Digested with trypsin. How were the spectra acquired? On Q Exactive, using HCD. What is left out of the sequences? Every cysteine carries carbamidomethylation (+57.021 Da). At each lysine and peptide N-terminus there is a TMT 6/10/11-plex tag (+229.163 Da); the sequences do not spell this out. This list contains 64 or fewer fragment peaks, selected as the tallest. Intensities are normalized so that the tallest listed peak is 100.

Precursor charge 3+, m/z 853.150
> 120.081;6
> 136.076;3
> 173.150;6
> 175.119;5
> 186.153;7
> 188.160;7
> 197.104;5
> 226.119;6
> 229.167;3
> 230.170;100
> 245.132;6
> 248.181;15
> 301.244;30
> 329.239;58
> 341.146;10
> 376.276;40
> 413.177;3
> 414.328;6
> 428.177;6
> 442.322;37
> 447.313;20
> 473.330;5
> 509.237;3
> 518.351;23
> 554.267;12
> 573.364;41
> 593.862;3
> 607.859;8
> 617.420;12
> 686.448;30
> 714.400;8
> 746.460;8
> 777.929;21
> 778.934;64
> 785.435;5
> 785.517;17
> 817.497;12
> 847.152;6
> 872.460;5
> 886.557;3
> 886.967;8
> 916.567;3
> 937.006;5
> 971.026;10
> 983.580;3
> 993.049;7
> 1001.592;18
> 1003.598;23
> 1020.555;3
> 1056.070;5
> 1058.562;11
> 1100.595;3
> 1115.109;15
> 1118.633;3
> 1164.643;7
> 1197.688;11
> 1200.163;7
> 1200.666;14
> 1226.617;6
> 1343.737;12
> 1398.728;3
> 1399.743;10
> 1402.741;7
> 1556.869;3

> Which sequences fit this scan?
VIMIVTDGRPQDSVAEVAAK
Conf.: 0.99
Other contenders: none found

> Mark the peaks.
int PQ at 226.119, whole tag at 230.170, int IM at 245.132, a1+ at 301.244, b1+ at 329.239, int PQD at 341.146, y1+ at 376.276, a2+ at 414.328, int PQDS at 428.177, b2+ at 442.322, y2+ at 447.313, y3+ at 518.351, b3+ at 573.364, b9++ at 607.859, y4+ at 617.420, b4+ at 686.448, y5+ at 746.460, b12++ at 777.929, y13++ at 778.934, b5+ at 785.517, y6+ at 817.497, p-H2O+++ at 847.152, b6+ at 886.557, y15++ at 886.967, y7+ at 916.567, b16++ at 971.026, b7-H2O+ at 983.580, y17++ at 993.049, b7+ at 1001.592, y8+ at 1003.598, b17++ at 1020.555, b18++ at 1056.070, y18++ at 1058.562, y19++ at 1115.109, y9+ at 1118.633, b9-NH3+ at 1197.688, y11+ at 1343.737, y13+ at 1556.869

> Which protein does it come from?
Matrilin-2 (MATN2, O00339), residues 164 to 183.

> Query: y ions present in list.
y1, y2, y3, y4, y5, y6, y7, y8, y9, y11, y13, y15, y17, y18 and y19.

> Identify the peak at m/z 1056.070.
The peak at m/z 1056.070 is b18++: the first 18 residues (VIMIVTDGRPQDSVAEVA), charge 2+.

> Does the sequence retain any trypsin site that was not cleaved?
Missed sites: 0.